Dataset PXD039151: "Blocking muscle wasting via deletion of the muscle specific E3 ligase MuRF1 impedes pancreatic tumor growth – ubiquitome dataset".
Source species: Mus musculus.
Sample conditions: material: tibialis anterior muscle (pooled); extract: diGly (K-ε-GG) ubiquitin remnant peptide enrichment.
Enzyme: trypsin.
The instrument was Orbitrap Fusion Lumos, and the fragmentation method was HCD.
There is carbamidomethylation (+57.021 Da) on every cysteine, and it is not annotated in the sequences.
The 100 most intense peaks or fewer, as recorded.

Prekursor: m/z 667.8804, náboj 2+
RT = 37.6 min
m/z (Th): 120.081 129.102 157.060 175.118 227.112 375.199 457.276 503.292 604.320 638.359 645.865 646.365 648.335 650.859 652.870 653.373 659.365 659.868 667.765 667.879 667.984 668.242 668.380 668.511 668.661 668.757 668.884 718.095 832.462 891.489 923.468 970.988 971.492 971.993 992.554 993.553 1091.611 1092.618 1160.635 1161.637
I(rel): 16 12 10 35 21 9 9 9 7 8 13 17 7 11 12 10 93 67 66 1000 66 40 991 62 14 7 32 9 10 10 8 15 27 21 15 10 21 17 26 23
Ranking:
1. SRVTFQLKAER 0.99
Modified residues: none
Formula: C58H99N19O17
Monoisotopic mass: 1333.7466 Da
Mass error: -0.3 ppm
Matched intensity: 83%
Backbone bonds with an ion: 6 of 10
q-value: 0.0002
Neutral mass: 1333.746 Da
Residues the ladder does not order: S1-R2, F5-L7, A9-E10
Assignments: 120.08 = immonium F | 175.12 = y1 | 227.11 = b2-NH3 | 375.20 = y3 | 503.29 = y4 | 659.37 = p-NH3^2+ | 659.87 = p-NH3^2+ isotope | 667.88 = p^2+ | 668.38 = p^2+ isotope | 832.46 = b7 | 891.49 = y7 | 992.55 = y8 | 993.55 = y8 isotope | 1091.61 = y9 | 1092.62 = y9 isotope | 1160.64 = b10 | 1161.64 = b10 isotope